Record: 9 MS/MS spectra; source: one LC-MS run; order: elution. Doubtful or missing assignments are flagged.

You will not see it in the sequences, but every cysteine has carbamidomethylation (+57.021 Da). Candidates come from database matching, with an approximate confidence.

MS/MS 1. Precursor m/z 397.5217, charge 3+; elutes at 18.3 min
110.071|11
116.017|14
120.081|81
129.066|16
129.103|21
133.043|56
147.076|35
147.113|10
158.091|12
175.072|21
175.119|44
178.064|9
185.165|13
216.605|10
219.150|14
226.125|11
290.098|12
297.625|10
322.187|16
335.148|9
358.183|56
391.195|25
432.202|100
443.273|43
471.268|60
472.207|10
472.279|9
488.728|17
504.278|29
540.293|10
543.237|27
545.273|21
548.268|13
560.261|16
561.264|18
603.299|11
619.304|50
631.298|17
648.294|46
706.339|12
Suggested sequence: RSGGLCQPCR 99%
Bond coverage: 6 of 9
Residues the ladder does not order: R1-G4
Ions assigned: 133.043 -> imm C(cam), 158.091 -> y1-NH3, 175.119 -> y1, 216.605 -> y3++, 335.148 -> y2, 358.183 -> b4, 432.202 -> y3, 443.273 -> a5, 471.268 -> b5, 543.237 -> y4-NH3, 560.261 -> y4, 603.299 -> a6, 631.298 -> b6

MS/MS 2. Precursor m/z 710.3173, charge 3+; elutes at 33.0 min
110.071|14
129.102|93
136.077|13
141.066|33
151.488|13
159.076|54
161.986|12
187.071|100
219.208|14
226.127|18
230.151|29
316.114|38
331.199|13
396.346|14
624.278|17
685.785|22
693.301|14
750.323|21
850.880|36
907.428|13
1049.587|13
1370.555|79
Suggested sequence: GEEITTKPENMEHCYYK 90%
Bond coverage: 4 of 16
Residues the ladder does not order: G1-E2, T5-K7, P8-K17
Ions assigned: 110.071 -> imm H, 129.102 -> y1-H2O, 136.077 -> imm Y, 159.076 -> a2, 187.071 -> b2, 230.151 -> TK internal, 316.114 -> b3, 331.199 -> TTK internal, 685.785 -> y10++, 850.880 -> y13++, 907.428 -> y14++, 1370.555 -> y10

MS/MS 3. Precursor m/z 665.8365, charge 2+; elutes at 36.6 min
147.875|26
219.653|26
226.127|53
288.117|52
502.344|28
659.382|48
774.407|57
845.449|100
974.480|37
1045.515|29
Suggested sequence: ERAEADVASLNR 90%
Bond coverage: 5 of 11
Residues the ladder does not order: E1-R2, V7-R12
Ions assigned: 659.382 -> y6, 774.407 -> y7, 845.449 -> y8, 974.480 -> y9, 1045.515 -> y10

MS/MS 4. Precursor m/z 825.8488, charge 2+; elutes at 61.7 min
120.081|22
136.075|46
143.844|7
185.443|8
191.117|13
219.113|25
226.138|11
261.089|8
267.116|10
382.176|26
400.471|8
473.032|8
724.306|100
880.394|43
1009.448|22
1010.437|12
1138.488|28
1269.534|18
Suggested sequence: AFYMEEGVPYCER 99%
Bond coverage: 6 of 12
Residues the ladder does not order: A1-F2, G7-V8, P9-R13
Ions assigned: 120.081 -> imm F, 136.075 -> imm Y, 191.117 -> a2, 219.113 -> b2, 261.089 -> ME internal, 382.176 -> b3, 724.306 -> y5, 880.394 -> y7, 1009.448 -> y8, 1138.488 -> y9, 1269.534 -> y10

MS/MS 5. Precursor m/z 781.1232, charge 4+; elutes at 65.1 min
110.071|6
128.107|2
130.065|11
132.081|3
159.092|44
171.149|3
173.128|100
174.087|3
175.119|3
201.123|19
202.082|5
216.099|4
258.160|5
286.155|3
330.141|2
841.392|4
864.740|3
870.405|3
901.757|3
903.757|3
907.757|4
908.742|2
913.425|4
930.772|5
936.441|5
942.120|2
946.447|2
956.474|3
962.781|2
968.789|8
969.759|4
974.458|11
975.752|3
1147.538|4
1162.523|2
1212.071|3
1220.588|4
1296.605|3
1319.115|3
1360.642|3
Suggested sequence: QSVGNEAEIWLGLNDMAAEGTWVDMTGAR 60%; or something else 40%
Ions assigned: 159.092 -> imm W, 175.119 -> y1, 216.099 -> b2, 286.155 -> y3-NH3

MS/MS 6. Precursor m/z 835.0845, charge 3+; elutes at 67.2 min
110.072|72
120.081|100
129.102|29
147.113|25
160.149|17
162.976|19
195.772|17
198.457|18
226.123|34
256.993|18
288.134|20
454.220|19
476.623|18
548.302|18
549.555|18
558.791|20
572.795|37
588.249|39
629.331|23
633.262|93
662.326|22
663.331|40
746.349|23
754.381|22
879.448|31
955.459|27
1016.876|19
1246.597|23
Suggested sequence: LPDERGPLEHLYSLHIPNCDK 90%
Bond coverage: 6 of 20
Residues the ladder does not order: L1-H10, Y12-S13, L14-H15, P17-D20
Ions assigned: 110.072 -> imm H, 129.102 -> y1-H2O, 147.113 -> y1, 572.795 -> b10++, 629.331 -> b11++, 633.262 -> y5, 746.349 -> y6, 754.381 -> b13++, 879.448 -> b15++, 1246.597 -> y10

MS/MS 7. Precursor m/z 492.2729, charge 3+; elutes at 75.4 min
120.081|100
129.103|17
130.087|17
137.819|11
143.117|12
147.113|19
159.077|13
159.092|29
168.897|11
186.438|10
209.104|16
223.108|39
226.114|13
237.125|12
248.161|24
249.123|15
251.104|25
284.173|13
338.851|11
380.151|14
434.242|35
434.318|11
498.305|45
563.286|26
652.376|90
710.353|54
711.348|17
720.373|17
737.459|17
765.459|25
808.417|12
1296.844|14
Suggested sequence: IRVEPGLFEWTK 98%
Bond coverage: 7 of 11
Residues the ladder does not order: I1-E4, P5-G6
Ions assigned: 120.081 -> imm F, 129.103 -> y1-H2O, 130.087 -> y1-NH3, 147.113 -> y1, 159.092 -> imm W, 248.161 -> y2, 434.242 -> y3, 498.305 -> b4, 563.286 -> y4, 652.376 -> b6, 710.353 -> y5, 765.459 -> b7

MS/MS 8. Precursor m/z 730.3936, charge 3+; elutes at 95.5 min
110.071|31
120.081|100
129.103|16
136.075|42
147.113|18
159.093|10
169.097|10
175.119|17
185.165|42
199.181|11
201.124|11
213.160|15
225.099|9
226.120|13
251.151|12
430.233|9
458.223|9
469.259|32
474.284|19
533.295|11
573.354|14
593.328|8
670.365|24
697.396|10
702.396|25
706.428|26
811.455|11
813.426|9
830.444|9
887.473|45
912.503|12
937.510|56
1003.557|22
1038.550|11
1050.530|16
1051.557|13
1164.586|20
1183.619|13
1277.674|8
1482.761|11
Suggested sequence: VLTGDALLELNYGQEVWLR 99%
Bond coverage: 11 of 18
Residues the ladder does not order: V1-L2, T3-L7, L8-E9, W17-L18
Ions assigned: 136.075 -> imm Y, 159.093 -> imm W, 175.119 -> y1, 185.165 -> a2, 213.160 -> b2, 474.284 -> y3, 573.354 -> y4, 670.365 -> b7, 702.396 -> y5, 813.426 -> y6-NH3, 830.444 -> y6, 887.473 -> y7, 912.503 -> b9, 1050.530 -> y8, 1164.586 -> y9, 1277.674 -> y10

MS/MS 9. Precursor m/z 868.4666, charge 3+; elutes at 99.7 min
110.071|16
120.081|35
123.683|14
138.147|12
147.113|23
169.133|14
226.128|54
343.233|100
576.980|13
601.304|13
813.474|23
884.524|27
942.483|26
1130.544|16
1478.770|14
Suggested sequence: SRDIEVLEGMSLFAELSGNLVPVK 90%
Bond coverage: 6 of 23
Residues the ladder does not order: S1-E5, V6-E8, G9-M10, S11-L16, S17-V21, P22-V23
Ions assigned: 120.081 -> imm F, 147.113 -> y1, 226.128 -> b2-H2O, 343.233 -> y3, 601.304 -> b5, 813.474 -> y8, 942.483 -> b8, 1130.544 -> b10

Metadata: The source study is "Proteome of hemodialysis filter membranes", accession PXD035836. Species sampled: Homo sapiens. Proteins were cut into peptides with trypsin. Fragmented by HCD.